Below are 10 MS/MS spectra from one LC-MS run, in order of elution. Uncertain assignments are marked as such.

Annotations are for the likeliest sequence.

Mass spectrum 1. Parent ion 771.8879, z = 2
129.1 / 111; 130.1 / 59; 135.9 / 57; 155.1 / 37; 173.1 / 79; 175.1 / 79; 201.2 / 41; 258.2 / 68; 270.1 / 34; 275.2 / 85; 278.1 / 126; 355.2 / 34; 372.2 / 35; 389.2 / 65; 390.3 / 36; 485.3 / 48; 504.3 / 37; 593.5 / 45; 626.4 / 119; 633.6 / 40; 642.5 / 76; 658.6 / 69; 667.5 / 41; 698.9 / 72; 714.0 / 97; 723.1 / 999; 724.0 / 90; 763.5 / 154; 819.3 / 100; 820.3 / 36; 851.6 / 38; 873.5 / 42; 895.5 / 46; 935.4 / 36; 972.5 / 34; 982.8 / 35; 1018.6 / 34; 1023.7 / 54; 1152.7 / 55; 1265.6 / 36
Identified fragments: -
Candidates, best first: not identified

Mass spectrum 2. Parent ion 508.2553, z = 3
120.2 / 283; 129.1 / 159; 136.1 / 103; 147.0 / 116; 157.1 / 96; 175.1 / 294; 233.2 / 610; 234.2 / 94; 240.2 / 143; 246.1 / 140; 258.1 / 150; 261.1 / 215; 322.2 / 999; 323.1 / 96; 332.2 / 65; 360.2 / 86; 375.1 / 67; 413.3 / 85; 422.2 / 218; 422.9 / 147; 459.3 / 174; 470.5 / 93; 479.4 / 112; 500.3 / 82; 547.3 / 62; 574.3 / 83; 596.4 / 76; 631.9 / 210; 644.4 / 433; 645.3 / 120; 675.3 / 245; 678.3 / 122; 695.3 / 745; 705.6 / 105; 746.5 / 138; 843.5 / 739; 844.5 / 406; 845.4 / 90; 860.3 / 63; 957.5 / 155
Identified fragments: 175.1 -> y1 +R | 360.2 -> y3 +GK | 459.3 -> y4 +V | 574.3 -> y5 +D | 675.3 -> y6 +T | 746.5 -> y7 +A | 843.5 -> y8 +P | 422.2 -> y8++ | 957.5 -> y9 +N | 479.4 -> y9++ | 596.4 -> y11++ +CM | 631.9 -> y12++ +A | 705.6 -> y13++ +F | 261.1 -> b2 +LF | 332.2 -> b3 +A | 157.1 -> y1-H2O | 413.3 -> y8-H2O++ | 233.2 -> a2 | 120.2 -> Imm-F | 844.5 -> y8 M+1
Candidates, best first:
#1 LFACMNPATDVGKR - 90%

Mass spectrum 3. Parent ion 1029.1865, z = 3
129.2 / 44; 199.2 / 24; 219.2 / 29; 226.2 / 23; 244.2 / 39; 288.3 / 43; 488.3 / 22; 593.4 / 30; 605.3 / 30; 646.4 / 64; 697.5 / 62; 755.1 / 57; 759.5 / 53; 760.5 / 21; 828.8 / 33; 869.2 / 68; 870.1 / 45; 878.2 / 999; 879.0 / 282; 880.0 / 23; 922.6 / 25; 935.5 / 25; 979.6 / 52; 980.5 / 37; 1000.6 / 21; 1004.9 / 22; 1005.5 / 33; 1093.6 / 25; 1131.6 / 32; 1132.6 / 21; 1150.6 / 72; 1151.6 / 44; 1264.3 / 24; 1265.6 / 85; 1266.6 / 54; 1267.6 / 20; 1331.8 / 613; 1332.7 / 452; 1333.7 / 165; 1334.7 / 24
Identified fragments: -
Candidates, best first: none found

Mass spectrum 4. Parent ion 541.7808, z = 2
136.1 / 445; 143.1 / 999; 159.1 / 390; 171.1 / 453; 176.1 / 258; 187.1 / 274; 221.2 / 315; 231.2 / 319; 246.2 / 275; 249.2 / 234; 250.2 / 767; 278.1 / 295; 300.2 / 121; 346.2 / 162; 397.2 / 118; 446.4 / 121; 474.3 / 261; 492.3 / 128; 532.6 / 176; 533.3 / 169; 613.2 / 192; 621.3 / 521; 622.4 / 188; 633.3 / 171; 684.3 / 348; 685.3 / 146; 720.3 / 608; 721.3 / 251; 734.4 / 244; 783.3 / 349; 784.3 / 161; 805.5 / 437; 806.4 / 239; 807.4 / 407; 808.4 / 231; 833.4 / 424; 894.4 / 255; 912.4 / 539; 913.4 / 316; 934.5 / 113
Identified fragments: 492.3 -> y4 | 734.4 -> y6 +EL | 805.5 -> y7 +A | 474.3 -> y4-H2O | 250.2 -> a2 | 278.1 -> b2 or y2 | 532.6 -> parent-H2O++ | 136.1 -> Imm-Y | 806.4 -> y7 M+1
Candidates, best first:
#1 NYAELTIMK - 30%
#2 something else - 70%

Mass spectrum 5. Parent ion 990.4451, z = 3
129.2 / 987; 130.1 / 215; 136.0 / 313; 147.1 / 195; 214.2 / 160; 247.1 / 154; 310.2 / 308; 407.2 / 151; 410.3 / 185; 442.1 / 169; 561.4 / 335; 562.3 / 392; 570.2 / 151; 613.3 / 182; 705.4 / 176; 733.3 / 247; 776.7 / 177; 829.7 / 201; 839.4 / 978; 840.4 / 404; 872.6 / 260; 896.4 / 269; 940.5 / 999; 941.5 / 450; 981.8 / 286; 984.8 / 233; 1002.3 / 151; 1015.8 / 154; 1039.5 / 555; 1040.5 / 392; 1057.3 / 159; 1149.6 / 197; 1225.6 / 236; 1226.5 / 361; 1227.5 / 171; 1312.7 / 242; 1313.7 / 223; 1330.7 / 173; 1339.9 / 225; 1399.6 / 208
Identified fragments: 147.1 -> y1 +K | 310.2 -> y2 +Y | 613.3 -> y5 +SCL | 839.4 -> y7 +PE | 940.5 -> y8 +T | 1039.5 -> y9 +V | 1225.6 -> y10 +W | 1312.7 -> y11 +S | 1399.6 -> y12 +S | 872.6 -> y15++ +SKE | 1339.9 -> y22++ | 407.2 -> b3 +KYD | 570.2 -> b4 +Y | 733.3 -> b5 +Y | 896.4 -> b6 +Y | 1226.5 -> b9 +NTD | 829.7 -> b13++ | 1015.8 -> b16++ +SWV | 129.2 -> y1-H2O | 1057.3 -> b17-H2O++ | 1330.7 -> b22++ or y22-H2O++ | 984.8 -> parent-H2O+++ | 136.0 -> Imm-Y | 840.4 -> y7 M+1 | 941.5 -> y8 M+1 | 1040.5 -> y9 M+1 | 1227.5 -> b9 M+1 | 1313.7 -> y11 M+1
Candidates, best first:
#1 KYDYYYNTDSKESSWVTPESCLYK - 90%

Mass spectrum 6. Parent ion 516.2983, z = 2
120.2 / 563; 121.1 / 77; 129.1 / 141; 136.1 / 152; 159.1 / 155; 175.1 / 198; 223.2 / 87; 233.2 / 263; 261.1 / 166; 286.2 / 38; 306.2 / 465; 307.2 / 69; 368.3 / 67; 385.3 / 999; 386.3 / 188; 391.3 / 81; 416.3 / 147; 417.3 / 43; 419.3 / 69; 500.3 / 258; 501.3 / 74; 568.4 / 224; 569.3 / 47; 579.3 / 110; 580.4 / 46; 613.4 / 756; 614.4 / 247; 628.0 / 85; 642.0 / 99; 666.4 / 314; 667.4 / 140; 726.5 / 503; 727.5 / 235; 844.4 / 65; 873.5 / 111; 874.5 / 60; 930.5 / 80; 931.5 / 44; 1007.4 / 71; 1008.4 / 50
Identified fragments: -
Candidates, best first: not identified

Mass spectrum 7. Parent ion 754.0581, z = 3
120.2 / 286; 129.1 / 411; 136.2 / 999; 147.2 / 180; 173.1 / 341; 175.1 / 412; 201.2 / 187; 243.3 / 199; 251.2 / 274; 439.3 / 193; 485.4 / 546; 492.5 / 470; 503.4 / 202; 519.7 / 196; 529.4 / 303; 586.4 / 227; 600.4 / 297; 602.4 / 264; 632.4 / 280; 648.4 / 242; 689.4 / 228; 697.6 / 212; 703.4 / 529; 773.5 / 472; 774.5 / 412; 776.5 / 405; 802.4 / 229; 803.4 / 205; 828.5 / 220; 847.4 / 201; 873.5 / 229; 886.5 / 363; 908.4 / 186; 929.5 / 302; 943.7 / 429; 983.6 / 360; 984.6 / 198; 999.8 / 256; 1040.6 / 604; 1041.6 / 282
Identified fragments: 147.2 -> y1 +K | 632.4 -> y6 | 689.4 -> y7 +G | 129.1 -> b2 or y1-H2O | 136.2 -> Imm-Y
Candidates, best first:
#1 AGLYPGPREDYALPAGLEVSGK - 50%
#2 GSKSPDLLMYQGPPDTAEIIK - 25%
#3 something else - 25%

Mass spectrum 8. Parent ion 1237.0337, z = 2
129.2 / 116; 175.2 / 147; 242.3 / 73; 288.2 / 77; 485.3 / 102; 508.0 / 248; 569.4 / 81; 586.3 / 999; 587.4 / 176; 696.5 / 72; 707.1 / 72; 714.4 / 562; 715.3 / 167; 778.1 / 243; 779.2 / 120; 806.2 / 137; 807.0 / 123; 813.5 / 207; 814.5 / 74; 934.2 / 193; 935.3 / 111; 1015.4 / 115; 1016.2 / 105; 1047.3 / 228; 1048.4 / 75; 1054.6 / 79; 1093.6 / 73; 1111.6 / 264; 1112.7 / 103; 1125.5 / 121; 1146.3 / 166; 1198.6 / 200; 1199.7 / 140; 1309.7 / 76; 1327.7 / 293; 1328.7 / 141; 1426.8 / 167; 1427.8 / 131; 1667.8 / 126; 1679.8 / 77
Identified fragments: -
Candidates, best first: no peptide assigned

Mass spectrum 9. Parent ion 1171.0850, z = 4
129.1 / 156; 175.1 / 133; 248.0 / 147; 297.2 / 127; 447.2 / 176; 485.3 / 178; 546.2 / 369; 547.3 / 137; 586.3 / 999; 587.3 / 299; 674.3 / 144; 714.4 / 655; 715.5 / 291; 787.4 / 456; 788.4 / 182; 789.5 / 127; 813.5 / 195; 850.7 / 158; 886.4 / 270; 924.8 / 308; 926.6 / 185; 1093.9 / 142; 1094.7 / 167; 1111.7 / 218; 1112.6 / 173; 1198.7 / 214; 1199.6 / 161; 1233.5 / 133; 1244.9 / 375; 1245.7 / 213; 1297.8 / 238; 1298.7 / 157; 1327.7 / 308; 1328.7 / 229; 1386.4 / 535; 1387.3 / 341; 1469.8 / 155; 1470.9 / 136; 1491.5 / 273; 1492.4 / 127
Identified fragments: -
Candidates, best first: no peptide assigned

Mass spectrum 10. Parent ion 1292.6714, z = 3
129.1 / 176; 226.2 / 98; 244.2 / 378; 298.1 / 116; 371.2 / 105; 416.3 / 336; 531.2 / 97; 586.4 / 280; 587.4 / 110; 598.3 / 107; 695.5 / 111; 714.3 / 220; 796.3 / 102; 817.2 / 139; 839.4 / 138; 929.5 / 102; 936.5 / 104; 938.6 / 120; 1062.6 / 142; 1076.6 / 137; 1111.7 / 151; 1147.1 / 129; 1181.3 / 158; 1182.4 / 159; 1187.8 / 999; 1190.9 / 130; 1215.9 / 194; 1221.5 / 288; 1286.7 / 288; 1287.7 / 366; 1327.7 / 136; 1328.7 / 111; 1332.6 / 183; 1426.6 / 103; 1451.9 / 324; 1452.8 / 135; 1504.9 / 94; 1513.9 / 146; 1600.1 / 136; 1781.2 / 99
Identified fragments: -
Candidates, best first: unknown

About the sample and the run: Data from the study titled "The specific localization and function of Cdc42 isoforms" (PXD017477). Derived from Homo sapiens. Sample details: strain: HEK; material: cell lysate; extract: GFP-Trap immunoprecipitation, on-bead trypsin/LysC digest; time: 2 days after transfection. Digestion of the proteins employed trypsin. The spectra come from Orbitrap Fusion, and fragmentation was by HCD. MS2 resolution: low (0.5 m/z tolerance).